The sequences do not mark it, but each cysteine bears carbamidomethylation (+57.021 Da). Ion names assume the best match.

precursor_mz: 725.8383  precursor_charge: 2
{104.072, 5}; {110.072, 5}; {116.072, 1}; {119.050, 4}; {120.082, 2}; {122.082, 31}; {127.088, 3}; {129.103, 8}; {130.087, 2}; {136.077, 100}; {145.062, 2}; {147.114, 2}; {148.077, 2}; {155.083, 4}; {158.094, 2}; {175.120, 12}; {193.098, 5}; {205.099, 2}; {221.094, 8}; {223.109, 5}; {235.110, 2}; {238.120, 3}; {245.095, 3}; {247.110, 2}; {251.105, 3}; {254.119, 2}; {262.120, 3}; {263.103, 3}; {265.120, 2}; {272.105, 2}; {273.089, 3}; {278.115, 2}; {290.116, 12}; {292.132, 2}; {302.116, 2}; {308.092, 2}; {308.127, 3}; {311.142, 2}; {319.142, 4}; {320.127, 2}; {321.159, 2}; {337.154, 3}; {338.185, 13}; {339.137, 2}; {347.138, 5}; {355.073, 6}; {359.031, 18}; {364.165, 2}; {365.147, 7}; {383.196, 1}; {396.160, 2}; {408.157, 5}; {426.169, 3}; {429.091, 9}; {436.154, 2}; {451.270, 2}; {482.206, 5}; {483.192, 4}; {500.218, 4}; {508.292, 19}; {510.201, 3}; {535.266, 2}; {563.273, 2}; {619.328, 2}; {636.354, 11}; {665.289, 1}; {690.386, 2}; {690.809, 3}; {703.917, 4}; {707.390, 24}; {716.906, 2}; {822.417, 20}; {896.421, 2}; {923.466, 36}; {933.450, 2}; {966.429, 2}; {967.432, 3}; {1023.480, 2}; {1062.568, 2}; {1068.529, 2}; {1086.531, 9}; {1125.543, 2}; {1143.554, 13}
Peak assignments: Imm-Y at 136.077, b2 at 145.062, y1-17 at 158.094, y1 at 175.120, internal YG-28 at 193.098, internal YG at 221.094, internal SY-28 at 223.109, internal YT-18 at 247.110, internal SY at 251.105, internal YT at 265.120, b3-18 at 290.116, b3 at 308.127, y2-17 at 321.159, a4 at 337.154, y2 at 338.185, b4-18 at 347.138, b4 at 365.147, y3 at 451.270, y4 at 508.292, b5-18 at 510.201, y10-18(2+) at 563.273, y5-17 at 619.328, y5 at 636.354, y6 at 707.390, y7 at 822.417, y8 at 923.466, y9-18 at 1068.529, y9 at 1086.531, y10-18 at 1125.543, y10 at 1143.554
Match: GSYGYTDAQGLYR (99%)
Mods: none
Monoisotopic mass: 1449.6525 Da
Cleavages seen: 11 of 12
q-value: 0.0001
Protein match: Cuticle protein, putative (IscW_ISCW016309, B7P5Q4)
Position in protein: 38-50
Precursor neutral mass: 1449.662 Da
Order taken from the database: G1-S2

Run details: Organisms in this study: Ixodes scapularis and Oryctolagus cuniculus. Peptides were generated by digestion with trypsin. For these measurements the instrument was Q Exactive HF.